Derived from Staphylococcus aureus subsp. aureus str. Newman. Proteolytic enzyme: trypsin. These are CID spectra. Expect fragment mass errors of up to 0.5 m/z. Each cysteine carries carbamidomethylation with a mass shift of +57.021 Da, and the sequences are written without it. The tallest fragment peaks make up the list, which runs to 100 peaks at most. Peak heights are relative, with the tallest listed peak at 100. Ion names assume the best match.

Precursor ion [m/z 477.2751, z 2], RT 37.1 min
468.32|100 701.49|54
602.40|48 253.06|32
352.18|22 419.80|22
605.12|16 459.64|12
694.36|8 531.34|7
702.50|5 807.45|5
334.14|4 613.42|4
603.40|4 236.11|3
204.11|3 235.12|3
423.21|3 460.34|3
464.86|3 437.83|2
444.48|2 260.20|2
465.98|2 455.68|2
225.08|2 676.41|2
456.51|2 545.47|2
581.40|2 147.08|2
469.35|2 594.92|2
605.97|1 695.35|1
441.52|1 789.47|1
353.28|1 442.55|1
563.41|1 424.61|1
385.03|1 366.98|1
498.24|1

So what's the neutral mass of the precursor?
The m/z less the proton mass (1.00728), all multiplied by 2, is 952.536 Da.

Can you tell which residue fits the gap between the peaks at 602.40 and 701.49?
The gap is 99.09, which matches valine (V), residue mass 99.07.

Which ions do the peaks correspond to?
468.32 p-H2O++, 701.49 y7, 602.40 y6, 253.06 b2, 352.18 b3, 419.80 y8++, 694.36 b7, 531.34 y5, 702.50 y7 M+1, 807.45 b8, 334.14 b3-H2O, 603.40 y6 M+1, 236.11 b2-NH3, 235.12 b2-H2O, 423.21 b4, 260.20 y2, 695.35 b7 M+1, 353.28 b3 M+1

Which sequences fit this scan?
DHVASALIK
Chance of being right: 99%

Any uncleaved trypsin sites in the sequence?
There are none.

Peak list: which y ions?
y2, y5, y6, y7 and y8.

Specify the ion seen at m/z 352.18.
Identity of m/z 352.18: b3 - the first 3 residues (DHV), charge 1+.